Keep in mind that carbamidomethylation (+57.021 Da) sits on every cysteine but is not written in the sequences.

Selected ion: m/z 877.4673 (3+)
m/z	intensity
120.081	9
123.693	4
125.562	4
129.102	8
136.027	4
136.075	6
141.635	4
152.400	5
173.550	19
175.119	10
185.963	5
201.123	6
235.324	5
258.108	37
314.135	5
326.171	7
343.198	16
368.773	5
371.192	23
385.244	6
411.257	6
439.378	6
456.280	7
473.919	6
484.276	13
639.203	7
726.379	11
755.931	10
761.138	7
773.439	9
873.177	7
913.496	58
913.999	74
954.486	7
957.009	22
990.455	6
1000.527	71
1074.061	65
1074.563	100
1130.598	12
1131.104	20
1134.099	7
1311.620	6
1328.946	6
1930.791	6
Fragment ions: 175.119 [y1] | 773.439 [y7] | 755.931 [y14(2+)] | 913.496 [y17(2+)] | 957.009 [y18(2+)] | 1000.527 [y19(2+)] | 1074.061 [y20(2+)] | 1130.598 [y21(2+)] | 258.108 [b3] | 371.192 [b4] | 484.276 [b5] | 343.198 [a4] | 456.280 [a5] | 201.123 [int IS] | 120.081 [imm. F] | 913.999 [y17(2+) M+1] | 1074.563 [y20(2+) M+1] | 1131.104 [y21(2+) M+1]
What it could be:
- AADLLFSSPSMPNISLGRPHVPAPR - 0.90
Calculated mass: 2629.3799 Da
Precursor mass error: +0.1 ppm
Intensity explained: 76%
Precursor neutral mass: 2629.380 Da
Order not fixed by the main ion series: A1-D3, P9-M11, P12-R18, P19-P24

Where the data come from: Digestion protease: trypsin. These spectra were measured on Orbitrap Fusion.